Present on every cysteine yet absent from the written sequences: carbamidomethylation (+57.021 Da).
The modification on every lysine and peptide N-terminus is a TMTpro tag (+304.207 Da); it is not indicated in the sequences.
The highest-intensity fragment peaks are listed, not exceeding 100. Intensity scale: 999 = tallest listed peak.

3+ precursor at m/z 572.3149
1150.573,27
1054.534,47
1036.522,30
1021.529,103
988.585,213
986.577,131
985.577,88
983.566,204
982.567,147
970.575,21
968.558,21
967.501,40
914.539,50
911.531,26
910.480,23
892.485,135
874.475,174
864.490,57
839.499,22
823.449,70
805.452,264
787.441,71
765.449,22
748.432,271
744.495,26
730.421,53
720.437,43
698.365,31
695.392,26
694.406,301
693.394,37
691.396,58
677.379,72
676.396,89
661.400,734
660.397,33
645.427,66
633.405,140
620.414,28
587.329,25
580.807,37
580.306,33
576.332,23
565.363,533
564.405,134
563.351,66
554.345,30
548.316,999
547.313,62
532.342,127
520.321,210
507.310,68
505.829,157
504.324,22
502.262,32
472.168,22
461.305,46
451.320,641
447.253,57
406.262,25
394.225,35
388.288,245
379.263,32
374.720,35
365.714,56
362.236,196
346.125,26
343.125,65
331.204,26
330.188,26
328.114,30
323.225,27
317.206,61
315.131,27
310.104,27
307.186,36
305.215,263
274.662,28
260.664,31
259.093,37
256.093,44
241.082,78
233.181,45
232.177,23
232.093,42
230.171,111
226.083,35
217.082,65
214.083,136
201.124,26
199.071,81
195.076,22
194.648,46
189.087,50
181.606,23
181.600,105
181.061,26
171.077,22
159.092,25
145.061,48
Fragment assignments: b2 (548.316), b3 (661.400), y1 (451.320), y2 (565.363), y3 (694.406), b4 (748.432), b5 (805.452), whole tag (305.215), a2 (520.321), b1 (362.236), b6-H2O (874.475), a3 (633.405), int(SGS-H2O) (214.083), b6 (892.485), b7 (1021.529), y3-H2O (676.396), int(SE-H2O) (199.071), int(EE-H2O) (241.082), y3-NH3 (677.379), b5-H2O (787.441), y4 (823.449), int(SE) (217.082), a6 (864.490), b4-H2O (730.421), int(SE-CO) (189.087), int(SG) (145.061), y7 (1054.534), a4 (720.437), int(SGS) (232.093), y6 (967.501), int(EE) (259.093), y7-H2O (1036.522), int(SEE-H2O) (328.114), b8 (1150.573), int(SEE) (346.125), int(IS) (201.124), imm. W (159.092), y5 (910.480)
Assignment: GWISGSEENK
Match confidence: firm
Not ruled out: none found
Modifications: only the fixed ones
Observed mass: 1713.923 Da
Stretches of unproven order: none

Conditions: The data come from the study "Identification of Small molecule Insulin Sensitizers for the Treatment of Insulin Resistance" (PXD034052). Sample source (organism): Mus musculus. Proteolysis was carried out with trypsin. The measurements used Orbitrap Eclipse as the mass spectrometer and HCD for fragmentation.